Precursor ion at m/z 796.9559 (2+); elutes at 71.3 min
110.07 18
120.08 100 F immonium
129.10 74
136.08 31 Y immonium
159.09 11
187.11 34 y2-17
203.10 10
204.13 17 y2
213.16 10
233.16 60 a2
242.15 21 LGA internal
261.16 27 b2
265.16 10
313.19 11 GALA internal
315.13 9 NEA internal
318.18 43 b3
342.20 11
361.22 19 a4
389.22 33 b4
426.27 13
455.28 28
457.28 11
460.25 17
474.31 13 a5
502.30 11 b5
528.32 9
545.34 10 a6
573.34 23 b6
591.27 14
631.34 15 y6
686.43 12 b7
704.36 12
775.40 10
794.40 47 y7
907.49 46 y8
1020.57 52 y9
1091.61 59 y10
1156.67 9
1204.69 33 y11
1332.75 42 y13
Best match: FLGALALIYNEALKG 99%
Modified residues: none
Molecular formula: C76H121N17O20
Theoretical neutral mass: 1591.8974 Da
Bonds covered: 9 of 14
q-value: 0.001
From protein: Protein S100-A6 (S100A6, P06703)
Position in protein: 76-90
Order not fixed by the main ion series: F1-L2, N10-L13, K14-G15

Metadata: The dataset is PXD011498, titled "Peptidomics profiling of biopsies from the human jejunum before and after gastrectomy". The biological material was derived from Homo sapiens. Sample conditions: material: jejunum biopsy tissue; extract: peptides, guanidine HCl homogenate, acetonitrile precipitation, HLB solid phase extraction, reduced and alkylated. Was there a digestion step? No, the peptides were measured without protease treatment. MS instrument: Q Exactive.